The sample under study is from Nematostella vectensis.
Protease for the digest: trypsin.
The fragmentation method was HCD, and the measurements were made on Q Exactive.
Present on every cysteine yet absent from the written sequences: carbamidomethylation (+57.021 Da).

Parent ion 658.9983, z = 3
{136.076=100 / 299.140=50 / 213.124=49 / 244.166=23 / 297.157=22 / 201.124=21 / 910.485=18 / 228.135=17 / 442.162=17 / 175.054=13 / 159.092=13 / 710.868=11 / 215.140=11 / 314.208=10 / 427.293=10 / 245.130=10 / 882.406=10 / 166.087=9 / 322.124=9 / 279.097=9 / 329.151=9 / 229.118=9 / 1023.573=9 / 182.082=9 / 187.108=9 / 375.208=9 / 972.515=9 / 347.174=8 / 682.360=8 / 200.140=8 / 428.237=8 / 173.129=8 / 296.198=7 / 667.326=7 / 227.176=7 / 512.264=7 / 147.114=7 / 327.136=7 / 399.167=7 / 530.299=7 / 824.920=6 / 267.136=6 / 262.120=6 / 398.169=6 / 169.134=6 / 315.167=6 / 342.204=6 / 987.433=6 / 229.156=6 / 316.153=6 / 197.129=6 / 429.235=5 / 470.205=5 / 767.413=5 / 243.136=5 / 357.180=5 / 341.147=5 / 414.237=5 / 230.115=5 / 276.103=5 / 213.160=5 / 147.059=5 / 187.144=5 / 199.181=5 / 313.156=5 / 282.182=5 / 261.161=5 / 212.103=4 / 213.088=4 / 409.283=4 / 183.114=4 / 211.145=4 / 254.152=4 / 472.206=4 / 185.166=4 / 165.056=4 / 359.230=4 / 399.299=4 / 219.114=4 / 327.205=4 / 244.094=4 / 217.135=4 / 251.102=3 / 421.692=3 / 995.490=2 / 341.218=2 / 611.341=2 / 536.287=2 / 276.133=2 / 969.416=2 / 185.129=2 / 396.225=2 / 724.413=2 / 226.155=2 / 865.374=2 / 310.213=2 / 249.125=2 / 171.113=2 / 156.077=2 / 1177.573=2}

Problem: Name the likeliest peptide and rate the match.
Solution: YYDLGPNEIGELVHMPK (confident, 99%)

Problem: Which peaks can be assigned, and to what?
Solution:
immonium Y 136.076
a2 299.140
y2 244.166
y8 910.485
b3 442.162
y13++ 710.868
y9 1023.573
y3 375.208
y12++ 682.360
y4 512.264
y1 147.114
b2 327.136
y15++ 824.920
internal-GPNE 398.169
internal-ELV 342.204
y14++ 767.413
internal-NEI 357.180
internal-PNE 341.147
y5 611.341
y6 724.413
y2-H2O 226.155

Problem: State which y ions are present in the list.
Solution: y1, y2, y3, y4, y5, y6, y8, y9, y12, y13, y14 and y15.